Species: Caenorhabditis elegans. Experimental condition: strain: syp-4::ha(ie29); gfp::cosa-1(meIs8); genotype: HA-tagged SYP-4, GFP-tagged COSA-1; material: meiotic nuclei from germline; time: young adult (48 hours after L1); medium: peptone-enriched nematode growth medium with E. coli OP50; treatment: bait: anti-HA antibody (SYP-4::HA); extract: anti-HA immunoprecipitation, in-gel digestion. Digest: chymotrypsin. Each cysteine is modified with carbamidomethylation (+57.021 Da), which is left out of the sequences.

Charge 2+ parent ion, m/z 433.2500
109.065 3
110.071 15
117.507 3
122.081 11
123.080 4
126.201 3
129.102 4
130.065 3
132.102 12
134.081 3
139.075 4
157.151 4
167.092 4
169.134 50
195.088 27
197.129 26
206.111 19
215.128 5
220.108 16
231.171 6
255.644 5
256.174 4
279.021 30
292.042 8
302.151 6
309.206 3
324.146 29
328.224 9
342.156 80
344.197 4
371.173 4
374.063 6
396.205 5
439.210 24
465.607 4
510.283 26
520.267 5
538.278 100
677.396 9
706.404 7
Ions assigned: y_1 (132.102); y_2 (231.171); y_3 (328.224); b_2 (195.088); b_3 (342.156); b_4 (439.210); b_4^2 (220.108); b_5 (538.278); b_3-H2O (324.146); b_5-H2O (520.267); a_2 (167.092); a_5 (510.283); int. PV-CO (169.134); int. PV (197.129); int. GFP (302.151); int. FPV (344.197); imm. H (110.071)
Peptide matches:
1. HGFPVPVL | 0.99
Modifications: none
Elemental formula: C43H64N10O9
Monoisotopic mass: 864.4858 Da
Matched intensity: 74%
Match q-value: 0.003
Protein match: Malic enzyme (men-1, Q9U296)
Protein positions: 605-612
Specificity: one end was not made by the enzyme